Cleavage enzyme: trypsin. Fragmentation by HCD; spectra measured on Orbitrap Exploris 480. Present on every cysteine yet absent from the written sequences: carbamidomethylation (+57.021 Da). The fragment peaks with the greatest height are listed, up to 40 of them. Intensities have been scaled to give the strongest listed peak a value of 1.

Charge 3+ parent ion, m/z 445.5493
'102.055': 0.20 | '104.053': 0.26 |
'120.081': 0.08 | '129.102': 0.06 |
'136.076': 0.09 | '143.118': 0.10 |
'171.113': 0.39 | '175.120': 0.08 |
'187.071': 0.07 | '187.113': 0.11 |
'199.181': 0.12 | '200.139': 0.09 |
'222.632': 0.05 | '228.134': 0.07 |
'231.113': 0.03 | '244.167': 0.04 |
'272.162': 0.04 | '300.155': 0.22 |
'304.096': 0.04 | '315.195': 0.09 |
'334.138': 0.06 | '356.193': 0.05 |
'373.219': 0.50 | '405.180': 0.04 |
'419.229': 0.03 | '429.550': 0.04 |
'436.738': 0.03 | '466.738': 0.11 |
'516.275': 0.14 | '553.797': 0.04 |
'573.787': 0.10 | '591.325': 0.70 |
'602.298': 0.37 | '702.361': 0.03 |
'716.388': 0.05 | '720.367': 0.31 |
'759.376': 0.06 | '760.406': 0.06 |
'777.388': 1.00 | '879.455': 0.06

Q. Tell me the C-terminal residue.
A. R (arginine).

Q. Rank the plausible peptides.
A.
1. MGDVMGDLQGRR (0.99)

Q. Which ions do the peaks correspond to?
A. 104.053: immonium M | 175.120: y1+ | 304.096: b3+ | 315.195: y5++ | 466.738: y8++ | 516.275: y9++ | 573.787: y10++ | 602.298: y11++